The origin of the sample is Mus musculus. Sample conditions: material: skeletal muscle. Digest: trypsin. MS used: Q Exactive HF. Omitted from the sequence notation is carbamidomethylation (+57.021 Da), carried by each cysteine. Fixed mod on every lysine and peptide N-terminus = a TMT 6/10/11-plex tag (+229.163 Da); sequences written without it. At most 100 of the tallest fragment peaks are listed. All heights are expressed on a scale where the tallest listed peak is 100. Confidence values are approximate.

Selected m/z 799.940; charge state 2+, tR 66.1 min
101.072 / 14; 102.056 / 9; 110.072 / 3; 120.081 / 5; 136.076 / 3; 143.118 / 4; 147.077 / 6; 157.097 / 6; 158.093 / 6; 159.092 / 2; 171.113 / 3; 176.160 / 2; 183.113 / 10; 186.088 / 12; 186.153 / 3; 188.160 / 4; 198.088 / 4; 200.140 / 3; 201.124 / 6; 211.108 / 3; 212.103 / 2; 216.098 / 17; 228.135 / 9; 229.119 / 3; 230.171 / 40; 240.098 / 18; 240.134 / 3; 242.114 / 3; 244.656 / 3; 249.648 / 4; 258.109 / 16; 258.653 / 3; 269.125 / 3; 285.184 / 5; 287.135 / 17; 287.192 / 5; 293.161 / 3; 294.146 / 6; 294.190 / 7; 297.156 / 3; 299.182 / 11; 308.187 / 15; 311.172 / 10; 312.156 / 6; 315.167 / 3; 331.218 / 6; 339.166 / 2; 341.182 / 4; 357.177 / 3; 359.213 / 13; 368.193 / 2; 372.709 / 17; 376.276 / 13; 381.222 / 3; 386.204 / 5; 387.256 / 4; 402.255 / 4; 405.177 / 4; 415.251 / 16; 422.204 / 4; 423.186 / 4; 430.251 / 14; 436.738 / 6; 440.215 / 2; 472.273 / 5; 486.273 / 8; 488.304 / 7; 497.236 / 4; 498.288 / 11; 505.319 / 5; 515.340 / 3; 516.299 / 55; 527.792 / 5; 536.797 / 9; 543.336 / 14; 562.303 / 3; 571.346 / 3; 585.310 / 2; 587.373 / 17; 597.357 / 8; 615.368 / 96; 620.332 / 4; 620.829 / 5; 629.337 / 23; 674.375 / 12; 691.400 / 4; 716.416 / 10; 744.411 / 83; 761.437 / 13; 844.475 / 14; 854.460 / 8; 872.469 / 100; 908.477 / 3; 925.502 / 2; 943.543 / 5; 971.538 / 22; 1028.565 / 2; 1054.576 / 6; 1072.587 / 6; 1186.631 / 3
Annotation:
102.056,immonium E
136.076,immonium Y
159.092,immonium W
230.171,intact tag
331.218,a1
359.213,b1
376.276,y1
402.255,a2
430.251,b2
505.319,y2
515.340,a3
543.336,b3
585.310,y7(2+)
620.829,y8(2+)
674.375,b4
691.400,y3
854.460,y4
908.477,b6
925.502,y5
Best hit: EALMAYWEK
Assignment confidence: 90%
Mods: only the fixed ones
Calculated mass: 1597.8580 Da
Matched intensity: 16%
Bond coverage: 8 of 8
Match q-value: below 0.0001